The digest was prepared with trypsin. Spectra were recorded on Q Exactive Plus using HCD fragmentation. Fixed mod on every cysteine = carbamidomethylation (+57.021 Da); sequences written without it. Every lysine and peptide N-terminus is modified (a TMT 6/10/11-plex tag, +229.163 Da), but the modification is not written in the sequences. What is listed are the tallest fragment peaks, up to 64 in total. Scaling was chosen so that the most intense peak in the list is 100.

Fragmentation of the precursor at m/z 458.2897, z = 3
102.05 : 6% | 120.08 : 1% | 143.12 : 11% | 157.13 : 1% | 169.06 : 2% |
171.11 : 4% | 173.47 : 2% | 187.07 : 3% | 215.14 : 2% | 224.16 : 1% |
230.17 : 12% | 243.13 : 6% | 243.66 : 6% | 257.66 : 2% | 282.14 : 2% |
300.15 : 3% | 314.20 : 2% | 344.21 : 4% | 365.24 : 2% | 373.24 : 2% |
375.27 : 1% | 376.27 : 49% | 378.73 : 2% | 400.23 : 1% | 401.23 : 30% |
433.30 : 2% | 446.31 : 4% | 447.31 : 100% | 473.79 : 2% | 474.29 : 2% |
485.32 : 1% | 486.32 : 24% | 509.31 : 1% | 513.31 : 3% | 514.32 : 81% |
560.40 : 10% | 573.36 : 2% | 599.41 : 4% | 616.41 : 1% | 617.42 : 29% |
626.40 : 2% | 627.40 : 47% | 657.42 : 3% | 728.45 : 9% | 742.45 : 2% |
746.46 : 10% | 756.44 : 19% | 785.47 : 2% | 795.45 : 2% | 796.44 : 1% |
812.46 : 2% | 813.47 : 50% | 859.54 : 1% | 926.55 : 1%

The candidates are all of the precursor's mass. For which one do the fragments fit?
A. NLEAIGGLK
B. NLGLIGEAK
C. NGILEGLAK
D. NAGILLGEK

Option: C; peptide: NGILEGLAK.

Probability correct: 0.99
Fragment matches: 102.05 is Imm-E, 143.12 is int. GI-CO, 169.06 is int. EG-H2O, 171.11 is int. GI, 187.07 is int. EG, 215.14 is int. LE-CO, 224.16 is y2^2, 230.17 is intact tag, 243.13 is int. LE, 282.14 is int. LEG-H2O, 300.15 is int. LEG, 344.21 is b1, 373.24 is a2, 376.27 is y1, 401.23 is b2, 447.31 is y2, 486.32 is a3, 514.32 is b3, 560.40 is y3, 599.41 is y4-H2O, 617.42 is y4, 627.40 is b4, 728.45 is y5-H2O, 746.46 is y5, 756.44 is b5, 785.47 is a6, 795.45 is b6-H2O, 796.44 is b6-NH3, 813.47 is b6, 859.54 is y6, 926.55 is b7